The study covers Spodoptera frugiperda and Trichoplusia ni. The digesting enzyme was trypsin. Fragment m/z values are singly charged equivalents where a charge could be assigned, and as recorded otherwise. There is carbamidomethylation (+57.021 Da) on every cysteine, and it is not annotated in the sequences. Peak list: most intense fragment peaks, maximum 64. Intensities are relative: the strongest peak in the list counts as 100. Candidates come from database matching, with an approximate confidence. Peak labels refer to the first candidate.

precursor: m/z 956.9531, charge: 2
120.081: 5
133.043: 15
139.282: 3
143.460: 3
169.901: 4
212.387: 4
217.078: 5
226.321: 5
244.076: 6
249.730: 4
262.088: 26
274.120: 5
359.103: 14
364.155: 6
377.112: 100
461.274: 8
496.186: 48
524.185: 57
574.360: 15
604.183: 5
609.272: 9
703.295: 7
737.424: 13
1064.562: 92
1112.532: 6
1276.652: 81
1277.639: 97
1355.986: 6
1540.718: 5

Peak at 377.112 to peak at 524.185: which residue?
Between the peaks lies a gap of 147.073, matching phenylalanine (F), for which the residue mass is 147.068.

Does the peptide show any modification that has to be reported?
No modifications to list.

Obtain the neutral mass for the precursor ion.
(m/z − 1.00728) × 2 = 1911.892 Da.

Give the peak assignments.
y(4) = 461.274; y(5) = 574.360; y(6) = 737.424; y(9) = 1064.562; y(11) = 1276.652; b(2) = 262.088; b(3) = 377.112; b(4) = 524.185; b(2)-H2O = 244.076; b(3)-H2O = 359.103; a(1) = 133.043; a(4) = 496.186; int. TDF = 364.155; int. PDPETY = 703.295; imm F = 120.081

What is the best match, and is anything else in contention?
CTDFIPDPETYLNSLK
Estimated confidence: almost certain, 99%